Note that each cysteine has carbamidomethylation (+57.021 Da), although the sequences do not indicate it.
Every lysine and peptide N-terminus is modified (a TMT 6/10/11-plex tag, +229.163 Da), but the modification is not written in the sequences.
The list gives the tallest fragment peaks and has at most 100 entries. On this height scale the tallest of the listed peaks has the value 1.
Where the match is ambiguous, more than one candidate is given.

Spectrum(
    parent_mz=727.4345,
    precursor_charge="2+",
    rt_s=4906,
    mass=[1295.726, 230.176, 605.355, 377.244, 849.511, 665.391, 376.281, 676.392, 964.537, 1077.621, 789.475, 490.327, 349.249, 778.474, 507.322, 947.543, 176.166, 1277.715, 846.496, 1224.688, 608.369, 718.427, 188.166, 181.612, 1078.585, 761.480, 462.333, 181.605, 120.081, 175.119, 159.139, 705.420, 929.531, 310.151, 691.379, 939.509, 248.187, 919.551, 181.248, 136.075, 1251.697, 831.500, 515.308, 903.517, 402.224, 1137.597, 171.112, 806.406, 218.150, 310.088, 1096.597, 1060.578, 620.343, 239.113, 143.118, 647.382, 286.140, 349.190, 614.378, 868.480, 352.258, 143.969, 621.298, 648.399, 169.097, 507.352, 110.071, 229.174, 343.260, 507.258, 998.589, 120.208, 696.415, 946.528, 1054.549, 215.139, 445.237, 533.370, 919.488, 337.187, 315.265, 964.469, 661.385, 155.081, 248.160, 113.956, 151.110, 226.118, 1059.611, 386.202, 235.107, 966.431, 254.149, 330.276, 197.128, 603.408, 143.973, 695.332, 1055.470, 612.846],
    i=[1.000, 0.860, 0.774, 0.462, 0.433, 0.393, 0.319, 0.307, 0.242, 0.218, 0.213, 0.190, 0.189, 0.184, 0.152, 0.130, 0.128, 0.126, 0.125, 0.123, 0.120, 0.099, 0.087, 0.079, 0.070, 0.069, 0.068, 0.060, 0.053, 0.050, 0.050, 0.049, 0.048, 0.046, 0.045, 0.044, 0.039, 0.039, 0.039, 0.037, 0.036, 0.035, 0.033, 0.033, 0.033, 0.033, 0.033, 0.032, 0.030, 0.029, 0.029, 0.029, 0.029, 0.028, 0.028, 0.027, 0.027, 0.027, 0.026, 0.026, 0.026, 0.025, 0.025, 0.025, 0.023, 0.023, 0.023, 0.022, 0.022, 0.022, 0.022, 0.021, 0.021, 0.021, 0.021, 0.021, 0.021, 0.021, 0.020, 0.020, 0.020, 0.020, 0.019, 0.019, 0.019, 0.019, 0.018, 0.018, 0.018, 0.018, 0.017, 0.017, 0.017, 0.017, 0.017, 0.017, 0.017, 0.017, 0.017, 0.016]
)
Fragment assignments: 376.281 is y1 +K; 507.322 is y2 +M; 608.369 is y3 +T; 665.391 is y4 +G; 778.474 is y5 +L; 849.511 is y6 +A; 964.537 is y7 +D; 1077.621 is y8 +I; 377.244 is b1 +F; 490.327 is b2 +I; 605.355 is b3 +D; 676.392 is b4 +A; 789.475 is b5 +L; 846.496 is b6 +G; 947.543 is b7 +T; 1078.585 is b8 +M; 647.382 is y4-H2O; 831.500 is y6-H2O; 946.528 is y7-H2O; 1059.611 is y8-H2O; 929.531 is b7-H2O; 1060.578 is b8-H2O; 349.249 is a1; 462.333 is a2; 648.399 is a4; 761.480 is a5; 919.551 is a7; 718.427 is p-H2O²⁺; 143.118 is int. LG-CO; 171.112 is int. LG; 120.081 is Imm-F
Ranked matches:
- FIDALGTMK	99%
Modified residues: only the fixed ones
Calculated monoisotopic mass: 1452.8416 Da
Bonds covered: 8 of 8
Protein's organism: Escherichia coli
Neutral mass: 1452.854 Da
Specificity: one end was not made by the enzyme
Residues whose order the peaks leave open: none

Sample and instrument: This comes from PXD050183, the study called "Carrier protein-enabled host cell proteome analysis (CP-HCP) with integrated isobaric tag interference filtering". Biological source: Escherichia coli. DH5-alpha E. coli grown in LB, lysed, trypsin-digested, TMT-labelled and multiplexed with varying carrier proteome and BSA; analysed on Orbitrap Fusion by data-dependent MS2 or SPS-MS3 with real-time search. The sample: strain: DH5-alpha; material: cell lysate digest; medium: LB broth. Proteins were proteolysed with trypsin. For these measurements the instrument was Orbitrap Fusion and fragmentation was done by HCD.